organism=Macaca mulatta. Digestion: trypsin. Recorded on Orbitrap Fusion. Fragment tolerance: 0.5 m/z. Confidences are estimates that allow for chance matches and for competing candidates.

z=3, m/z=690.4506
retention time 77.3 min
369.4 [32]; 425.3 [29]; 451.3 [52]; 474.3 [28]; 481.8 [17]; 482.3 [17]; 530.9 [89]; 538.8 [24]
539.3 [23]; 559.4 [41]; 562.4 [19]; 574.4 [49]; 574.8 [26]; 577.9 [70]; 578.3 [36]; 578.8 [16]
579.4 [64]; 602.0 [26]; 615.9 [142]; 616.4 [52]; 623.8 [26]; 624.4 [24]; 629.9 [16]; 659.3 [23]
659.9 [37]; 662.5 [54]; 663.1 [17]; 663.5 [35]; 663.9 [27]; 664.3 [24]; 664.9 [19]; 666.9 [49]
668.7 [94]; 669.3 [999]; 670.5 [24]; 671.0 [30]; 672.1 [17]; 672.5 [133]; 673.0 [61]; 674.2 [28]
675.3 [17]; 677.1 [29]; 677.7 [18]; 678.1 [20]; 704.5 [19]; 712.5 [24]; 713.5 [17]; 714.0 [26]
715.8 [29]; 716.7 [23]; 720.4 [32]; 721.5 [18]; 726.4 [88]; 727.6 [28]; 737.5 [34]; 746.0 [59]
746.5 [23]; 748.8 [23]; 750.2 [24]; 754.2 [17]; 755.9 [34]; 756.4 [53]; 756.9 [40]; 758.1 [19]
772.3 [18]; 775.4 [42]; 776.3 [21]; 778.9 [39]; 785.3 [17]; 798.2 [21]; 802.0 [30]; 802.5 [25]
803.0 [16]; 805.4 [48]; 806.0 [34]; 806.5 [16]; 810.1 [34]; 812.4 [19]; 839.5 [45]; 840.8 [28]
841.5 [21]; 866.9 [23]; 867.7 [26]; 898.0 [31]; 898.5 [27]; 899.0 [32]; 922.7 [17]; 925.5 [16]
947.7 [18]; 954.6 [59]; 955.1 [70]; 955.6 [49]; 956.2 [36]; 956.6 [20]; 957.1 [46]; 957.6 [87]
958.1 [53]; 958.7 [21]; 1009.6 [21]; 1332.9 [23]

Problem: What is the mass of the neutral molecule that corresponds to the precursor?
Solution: Neutral mass: 2068.330 Da; formula: (m/z − 1.00728) × 3.

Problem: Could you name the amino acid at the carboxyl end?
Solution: K (lysine).

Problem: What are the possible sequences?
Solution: [TMTpro]-K[TMTpro]PIIGILM[Oxidation]QK[TMTpro] - very strong, 99%

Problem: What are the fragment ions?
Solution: 451.3 is y1, 530.9 is b4(2+), 579.4 is y2, 615.9 is b6(2+), 666.9 is y9(2+), 672.5 is b7(2+), 726.4 is y3, 727.6 is y3 isotope, 737.5 is b1, 839.5 is y4, 1009.6 is y6, 1332.9 is y9

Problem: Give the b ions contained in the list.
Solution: b1, b4, b6 and b7.

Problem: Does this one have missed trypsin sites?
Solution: No missed cleavages.

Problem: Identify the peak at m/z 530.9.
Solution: Ion: b4(2+). m/z: 530.9. Corresponds to the first 4 residues (KPII), charge 2+.